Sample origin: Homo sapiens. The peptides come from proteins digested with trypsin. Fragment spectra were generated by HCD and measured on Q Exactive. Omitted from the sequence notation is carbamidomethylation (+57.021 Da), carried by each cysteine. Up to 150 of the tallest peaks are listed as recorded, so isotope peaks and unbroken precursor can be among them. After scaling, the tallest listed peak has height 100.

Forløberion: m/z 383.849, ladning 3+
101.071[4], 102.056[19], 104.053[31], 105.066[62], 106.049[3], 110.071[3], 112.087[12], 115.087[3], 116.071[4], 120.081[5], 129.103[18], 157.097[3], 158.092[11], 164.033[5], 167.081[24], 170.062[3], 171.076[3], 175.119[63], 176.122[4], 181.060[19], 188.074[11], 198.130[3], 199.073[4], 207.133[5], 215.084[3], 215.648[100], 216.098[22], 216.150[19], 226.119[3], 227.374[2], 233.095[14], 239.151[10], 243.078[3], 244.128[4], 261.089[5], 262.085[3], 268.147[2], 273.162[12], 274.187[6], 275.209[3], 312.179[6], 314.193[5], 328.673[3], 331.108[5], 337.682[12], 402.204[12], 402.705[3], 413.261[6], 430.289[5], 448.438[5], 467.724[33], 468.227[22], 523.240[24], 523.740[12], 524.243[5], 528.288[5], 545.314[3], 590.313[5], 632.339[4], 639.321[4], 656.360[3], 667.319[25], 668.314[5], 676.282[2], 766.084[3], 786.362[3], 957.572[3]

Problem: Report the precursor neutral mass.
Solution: 1148.525 Da [(m/z − 1.00728) × 3].

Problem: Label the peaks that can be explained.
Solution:
215.648	y3^2
175.119	y1
467.724	y7^2
104.053	M immonium
523.240	y8-NH3^2
216.098	b2
468.227	y7^2 M+1
216.150	y3^2 M+1
102.056	E immonium
233.095	internal ME-CO
523.740	y8-NH3^2 M+1
112.087	R-NH3 immonium
402.204	y6^2
337.682	y5^2
273.162	y4^2
158.092	y1-NH3
413.261	y3-NH3
314.193	y2-NH3
528.288	y4-NH3
207.133	y3-NH3^2
261.089	internal ME
524.243	y8-NH3^2 M+2
430.289	y3
176.122	y1 M+1
101.071	Q immonium
199.073	b2-NH3
402.705	y6^2 M+1
545.314	y4
243.078	internal ME-H2O

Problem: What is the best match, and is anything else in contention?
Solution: SQMEEDVRR
Certainty: confident
Alternative assignments: none close

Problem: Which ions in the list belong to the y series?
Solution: y1, y3, y4, y5, y6 and y7.

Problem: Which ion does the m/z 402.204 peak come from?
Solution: The peak at m/z 402.204 is y6^2: the last 6 residues (EEDVRR), charge 2+.

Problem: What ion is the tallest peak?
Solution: The annotation at m/z 215.648 is y3^2, which stands for the last 3 residues (VRR), charge 2+.

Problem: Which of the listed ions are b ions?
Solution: b2.